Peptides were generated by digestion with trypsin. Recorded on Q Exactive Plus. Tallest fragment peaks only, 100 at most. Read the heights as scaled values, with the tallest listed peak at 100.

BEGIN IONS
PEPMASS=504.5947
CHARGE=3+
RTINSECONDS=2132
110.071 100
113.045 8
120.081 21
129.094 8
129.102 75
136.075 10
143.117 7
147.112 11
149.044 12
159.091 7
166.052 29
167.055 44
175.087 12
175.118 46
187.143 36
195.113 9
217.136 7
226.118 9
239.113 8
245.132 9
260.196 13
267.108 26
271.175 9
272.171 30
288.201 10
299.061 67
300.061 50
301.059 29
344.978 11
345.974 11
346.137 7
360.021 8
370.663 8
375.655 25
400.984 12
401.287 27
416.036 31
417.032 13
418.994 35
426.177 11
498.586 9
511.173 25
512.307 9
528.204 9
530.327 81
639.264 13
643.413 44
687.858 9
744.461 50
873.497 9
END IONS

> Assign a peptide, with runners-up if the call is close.
HEEDKETIELLR 99%

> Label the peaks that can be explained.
[(110.071, "immonium H"), (175.118, "y1"), (239.113, "a2"), (267.108, "b2"), (271.175, "y2-NH3"), (288.201, "y2"), (375.655, "b6-H2O++"), (401.287, "y3"), (426.177, "b7-H2O++"), (498.586, "prec-H2O+++"), (511.173, "b4"), (530.327, "y4"), (639.264, "b5"), (643.413, "y5"), (687.858, "y11++"), (744.461, "y6"), (873.497, "y7")]

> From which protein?
Optineurin (optn, Q5M7B7), residues 409 to 420; it is shared, with other genes numbering 2.

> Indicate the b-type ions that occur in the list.
b2, b4 and b5.

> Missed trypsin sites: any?
1 in total, after K5.